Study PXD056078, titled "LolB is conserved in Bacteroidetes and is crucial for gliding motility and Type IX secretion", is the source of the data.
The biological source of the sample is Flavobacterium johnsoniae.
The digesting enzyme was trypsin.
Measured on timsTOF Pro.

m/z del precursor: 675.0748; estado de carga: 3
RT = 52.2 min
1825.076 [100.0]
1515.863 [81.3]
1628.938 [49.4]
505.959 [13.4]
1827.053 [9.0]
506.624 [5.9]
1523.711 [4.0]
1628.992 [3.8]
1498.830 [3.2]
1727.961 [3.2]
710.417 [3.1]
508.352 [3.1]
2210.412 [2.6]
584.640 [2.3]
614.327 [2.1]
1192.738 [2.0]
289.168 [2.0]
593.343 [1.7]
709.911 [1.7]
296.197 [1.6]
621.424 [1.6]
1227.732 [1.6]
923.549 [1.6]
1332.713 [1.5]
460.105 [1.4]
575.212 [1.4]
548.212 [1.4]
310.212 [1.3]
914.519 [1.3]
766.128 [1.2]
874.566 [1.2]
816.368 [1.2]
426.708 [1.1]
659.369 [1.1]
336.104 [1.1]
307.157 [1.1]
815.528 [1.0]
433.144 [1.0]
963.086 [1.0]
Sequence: VVPVIPPELRPLVPLDGGR
Confidence: fairly confident, 90%
Not ruled out: n/a
PTMs: none
Calculated monoisotopic mass: 2022.1990 Da
Explained intensity: 78%
Cleavages seen: 8 of 18
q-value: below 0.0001
Protein's organism: Flavobacterium johnsoniae
Precursor neutral mass: 2022.203 Da
Order taken from the database: P7-E8, L9-R10, P11-V13, P14-R19
Fragment assignments:
1825.076 [100.0] [y17]
1515.863 [81.3] [y14]
1628.938 [49.4] [y15]
505.959 [13.4] [?]
1827.053 [9.0] [?]
506.624 [5.9] [?]
1523.711 [4.0] [?]
1628.992 [3.8] [?]
1498.830 [3.2] [y14-NH3]
1727.961 [3.2] [?]
710.417 [3.1] [?]
508.352 [3.1] [b5]
2210.412 [2.6] [?]
584.640 [2.3] [?]
614.327 [2.1] [y6]
1192.738 [2.0] [y11]
289.168 [2.0] [?]
593.343 [1.7] [internal PPELR]
709.911 [1.7] [y13 2+]
296.197 [1.6] [b3]
621.424 [1.6] [?]
1227.732 [1.6] [?]
923.549 [1.6] [y9]
1332.713 [1.5] [?]
460.105 [1.4] [?]
575.212 [1.4] [?]
548.212 [1.4] [?]
310.212 [1.3] [internal PVI]
914.519 [1.3] [?]
766.128 [1.2] [?]
874.566 [1.2] [?]
816.368 [1.2] [?]
426.708 [1.1] [?]
659.369 [1.1] [?]
336.104 [1.1] [?]
307.157 [1.1] [?]
815.528 [1.0] [?]
433.144 [1.0] [?]
963.086 [1.0] [?]